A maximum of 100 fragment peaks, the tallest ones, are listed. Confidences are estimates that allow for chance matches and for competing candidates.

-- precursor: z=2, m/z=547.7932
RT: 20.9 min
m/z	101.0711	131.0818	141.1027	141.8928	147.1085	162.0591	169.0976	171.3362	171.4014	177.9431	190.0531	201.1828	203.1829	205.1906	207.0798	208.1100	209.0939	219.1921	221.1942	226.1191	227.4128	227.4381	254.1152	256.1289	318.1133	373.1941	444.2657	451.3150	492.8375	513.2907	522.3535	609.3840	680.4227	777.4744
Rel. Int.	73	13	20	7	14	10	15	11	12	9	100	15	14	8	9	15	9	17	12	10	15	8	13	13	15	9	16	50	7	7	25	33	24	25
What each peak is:
m/z 451.3150: y(1) +K(+304.21)
m/z 522.3535: y(2) +A
m/z 609.3840: y(3) +S
m/z 680.4227: y(4) +A
m/z 777.4744: y(5) +P
m/z 190.0531: b(1) +(+42.01)-M(+15.99)
m/z 318.1133: b(2) +Q
m/z 444.2657: y(6)-H2O^2
m/z 162.0591: a(1)
m/z 141.1027: int(PA-CO)
m/z 169.0976: int(PA)
m/z 226.1191: int(QP)
m/z 256.1289: int(PAS)
m/z 101.0711: Imm-Q
Best hit: (+42.01)-M(+15.99)QPASAK(+304.21) - 99%
Modifications: acetylation on the N-terminus, oxidation on M1 and an iTRAQ 8-plex tag on K7
Chemical formula: C39[13C]7H79N12[15N]O15S
Monoisotopic mass: 1093.5744 Da
Precursor mass error: -2.4 ppm
Matched intensity: 66%
Neutral mass: 1093.572 Da
Residues the ladder does not order: none

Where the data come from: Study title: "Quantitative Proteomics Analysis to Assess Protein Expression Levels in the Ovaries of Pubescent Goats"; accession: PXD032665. The biological source of the sample is Capra hircus. Sample details: strain: Anhui white goat; material: ovary; itraq mix: prepubertal and pubertal ovaries. Cleavage enzyme: trypsin. Acquisition was done on Q Exactive HF.